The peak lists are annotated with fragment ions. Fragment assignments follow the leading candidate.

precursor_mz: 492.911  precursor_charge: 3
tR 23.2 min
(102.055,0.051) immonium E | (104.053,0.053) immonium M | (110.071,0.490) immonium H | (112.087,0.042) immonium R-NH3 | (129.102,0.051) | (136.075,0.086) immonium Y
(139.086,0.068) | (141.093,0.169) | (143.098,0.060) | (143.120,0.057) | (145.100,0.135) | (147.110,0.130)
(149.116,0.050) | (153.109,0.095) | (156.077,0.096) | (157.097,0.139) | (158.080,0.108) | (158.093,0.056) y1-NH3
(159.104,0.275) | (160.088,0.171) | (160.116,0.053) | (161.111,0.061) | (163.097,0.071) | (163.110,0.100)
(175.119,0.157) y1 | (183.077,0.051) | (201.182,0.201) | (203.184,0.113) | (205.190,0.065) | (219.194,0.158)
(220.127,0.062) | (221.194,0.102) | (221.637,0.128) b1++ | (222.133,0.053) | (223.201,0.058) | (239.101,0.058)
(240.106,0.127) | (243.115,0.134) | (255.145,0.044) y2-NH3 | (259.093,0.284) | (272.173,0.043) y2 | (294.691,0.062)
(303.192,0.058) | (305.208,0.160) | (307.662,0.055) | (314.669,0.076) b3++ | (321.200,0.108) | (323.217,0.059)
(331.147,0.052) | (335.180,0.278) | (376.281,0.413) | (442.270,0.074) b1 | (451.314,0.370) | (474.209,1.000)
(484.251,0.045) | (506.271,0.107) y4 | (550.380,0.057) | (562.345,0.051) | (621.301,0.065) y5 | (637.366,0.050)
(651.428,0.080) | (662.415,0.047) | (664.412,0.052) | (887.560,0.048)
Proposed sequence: (itraq8)-HEGPMDAYPR, moderate, 75%
Neutral mass: 1475.711 Da

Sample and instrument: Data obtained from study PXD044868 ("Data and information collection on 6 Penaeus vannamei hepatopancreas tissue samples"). The sample was prepared from Penaeus vannamei. Sample details: material: hepatopancreas; treatment: white spot syndrome virus infection; time: 12 h post infection. Proteolysis: trypsin. What were the spectra measured on? Q Exactive HF.